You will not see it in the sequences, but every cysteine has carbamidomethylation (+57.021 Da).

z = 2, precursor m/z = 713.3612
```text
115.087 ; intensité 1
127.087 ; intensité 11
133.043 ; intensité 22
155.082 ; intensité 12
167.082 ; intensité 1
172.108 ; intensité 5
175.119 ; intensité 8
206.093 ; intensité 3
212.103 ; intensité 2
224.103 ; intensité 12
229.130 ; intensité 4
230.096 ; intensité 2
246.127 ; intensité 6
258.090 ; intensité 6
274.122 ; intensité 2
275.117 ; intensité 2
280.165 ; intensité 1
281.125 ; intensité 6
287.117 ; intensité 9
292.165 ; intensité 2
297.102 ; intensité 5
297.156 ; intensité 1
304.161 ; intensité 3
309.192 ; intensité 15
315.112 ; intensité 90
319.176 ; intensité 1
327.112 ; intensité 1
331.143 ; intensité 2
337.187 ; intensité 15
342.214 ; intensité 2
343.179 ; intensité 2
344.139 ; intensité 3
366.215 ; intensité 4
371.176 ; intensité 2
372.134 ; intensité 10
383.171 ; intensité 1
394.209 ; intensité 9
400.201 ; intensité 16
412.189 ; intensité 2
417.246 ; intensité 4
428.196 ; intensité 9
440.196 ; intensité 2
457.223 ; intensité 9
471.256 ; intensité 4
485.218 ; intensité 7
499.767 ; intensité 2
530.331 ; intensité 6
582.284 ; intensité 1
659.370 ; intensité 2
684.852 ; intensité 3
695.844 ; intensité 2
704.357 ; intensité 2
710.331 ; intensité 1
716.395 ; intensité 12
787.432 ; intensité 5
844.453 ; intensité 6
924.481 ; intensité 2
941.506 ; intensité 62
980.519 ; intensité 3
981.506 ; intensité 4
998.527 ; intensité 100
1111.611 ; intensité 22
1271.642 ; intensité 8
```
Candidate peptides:
1. GPCIGPGAGEILER - 0.99
Modified residues: only the fixed ones; Calculated mass: 1424.7082 Da; Matched intensity: 81%; Backbone bonds with an ion: 13 of 13; Measured neutral mass: 1424.708 Da; Order taken from the database: none
Annotated peaks: 127.09 (a2+) | 133.04 (C(cam) immonium) | 155.08 (b2+) | 175.12 (y1+) | 212.10 (int. GPG) | 230.10 (int. PC-CO) | 246.13 (int. CI-CO) | 258.09 (int. PC) | 274.12 (int. CI) | 287.12 (a3+) | 297.10 (b3-H2O+) | 304.16 (y2+) | 315.11 (b3+) | 331.14 (int. CIG) | 371.18 (int. PCI) | 400.20 (a4+) | 417.25 (y3+) | 428.20 (b4+) | 457.22 (a5+) | 471.26 (y9++) | 485.22 (b5+) | 499.77 (y10++) | 530.33 (y4+) | 659.37 (y5+) | 684.85 (y13++) | 704.36 (precursor-H2O++) | 710.33 (b8+) | 716.40 (y6+) | 787.43 (y7+) | 844.45 (y8+) | 924.48 (y9-NH3+) | 941.51 (y9+) | 980.52 (y10-H2O+) | 981.51 (y10-NH3+) | 998.53 (y10+) | 1111.61 (y11+) | 1271.64 (y12+)

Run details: Recorded for this sample: run type: standard. Method used for fragmentation: HCD. These are synthetic peptides, not a digest.